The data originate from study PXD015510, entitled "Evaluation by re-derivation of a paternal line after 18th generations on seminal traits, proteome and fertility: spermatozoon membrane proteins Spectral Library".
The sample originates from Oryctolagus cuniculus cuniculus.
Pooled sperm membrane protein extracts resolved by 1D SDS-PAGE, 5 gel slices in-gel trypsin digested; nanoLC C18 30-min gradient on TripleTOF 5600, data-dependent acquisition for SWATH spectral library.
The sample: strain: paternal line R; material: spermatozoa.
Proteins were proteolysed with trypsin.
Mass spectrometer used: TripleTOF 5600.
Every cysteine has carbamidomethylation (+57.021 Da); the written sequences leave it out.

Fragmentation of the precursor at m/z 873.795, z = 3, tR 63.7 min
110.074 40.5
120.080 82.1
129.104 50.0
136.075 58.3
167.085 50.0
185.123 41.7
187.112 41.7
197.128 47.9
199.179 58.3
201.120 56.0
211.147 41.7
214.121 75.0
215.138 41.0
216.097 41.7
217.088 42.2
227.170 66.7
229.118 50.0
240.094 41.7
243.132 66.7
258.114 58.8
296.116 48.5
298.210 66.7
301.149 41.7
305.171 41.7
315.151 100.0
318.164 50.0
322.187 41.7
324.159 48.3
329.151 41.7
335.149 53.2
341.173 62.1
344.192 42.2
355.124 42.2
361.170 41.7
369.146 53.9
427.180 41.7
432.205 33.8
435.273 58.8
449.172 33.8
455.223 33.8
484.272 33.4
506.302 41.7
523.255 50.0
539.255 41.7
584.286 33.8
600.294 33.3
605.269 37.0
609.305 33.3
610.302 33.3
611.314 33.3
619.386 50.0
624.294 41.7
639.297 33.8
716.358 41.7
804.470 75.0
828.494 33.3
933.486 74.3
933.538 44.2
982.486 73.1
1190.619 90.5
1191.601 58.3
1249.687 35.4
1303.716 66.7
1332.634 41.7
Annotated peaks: 322.187 y2; 435.273 y3; 506.302 y4; 619.386 y5; 804.470 y7; 1190.619 y10; 1303.716 y11; 214.121 b2; 716.358 b7-NH3; 120.080 Imm-F
Best hit: VNTFSALANVDLALEQENALALFR, 90%
Modifications: none; Calculated monoisotopic mass: 2618.3704 Da; Explained intensity: 20%; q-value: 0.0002; Measured neutral mass: 2618.363 Da